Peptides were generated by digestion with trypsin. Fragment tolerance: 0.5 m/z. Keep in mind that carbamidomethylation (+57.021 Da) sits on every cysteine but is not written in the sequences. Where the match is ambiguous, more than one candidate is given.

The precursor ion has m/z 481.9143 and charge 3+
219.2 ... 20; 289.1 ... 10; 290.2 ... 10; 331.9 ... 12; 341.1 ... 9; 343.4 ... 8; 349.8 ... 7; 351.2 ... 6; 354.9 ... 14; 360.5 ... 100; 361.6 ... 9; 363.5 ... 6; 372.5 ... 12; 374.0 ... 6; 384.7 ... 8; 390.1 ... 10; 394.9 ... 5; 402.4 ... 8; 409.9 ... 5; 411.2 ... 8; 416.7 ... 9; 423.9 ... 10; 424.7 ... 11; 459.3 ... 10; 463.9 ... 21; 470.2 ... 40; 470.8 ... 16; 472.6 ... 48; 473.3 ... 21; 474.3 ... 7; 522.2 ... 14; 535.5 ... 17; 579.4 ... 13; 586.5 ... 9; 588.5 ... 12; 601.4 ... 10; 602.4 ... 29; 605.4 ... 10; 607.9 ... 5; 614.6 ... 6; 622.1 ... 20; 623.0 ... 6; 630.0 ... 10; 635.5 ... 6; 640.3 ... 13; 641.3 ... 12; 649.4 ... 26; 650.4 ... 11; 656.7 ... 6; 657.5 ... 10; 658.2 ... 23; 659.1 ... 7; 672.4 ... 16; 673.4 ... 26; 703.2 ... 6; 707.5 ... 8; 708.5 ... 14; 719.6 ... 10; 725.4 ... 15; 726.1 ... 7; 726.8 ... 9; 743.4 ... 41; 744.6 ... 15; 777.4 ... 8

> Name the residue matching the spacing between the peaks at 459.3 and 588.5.
The distance between the peaks is 129.2, which fits the residue mass of glutamate (E), 129.0.

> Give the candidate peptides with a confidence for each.
KGTDGEHPSIGFAK
P(correct): 99%
Other candidates: nothing close

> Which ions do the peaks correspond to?
y7++: 360.5
b13++ or y13-H2O++: 649.4
y5: 535.5
b7: 725.4
y11++: 579.4
b6: 588.5
y7: 719.6
y12++: 630.0
b5: 459.3

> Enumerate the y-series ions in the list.
y5, y7, y11 and y12.

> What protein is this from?
Peptidase A1 domain-containing protein (M408DRAFT_73127, A0A0C2XAH9), residues 365 to 378.

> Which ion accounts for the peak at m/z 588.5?
At m/z 588.5 the ion is b6, which denotes the first 6 residues (KGTDGE), charge 1+.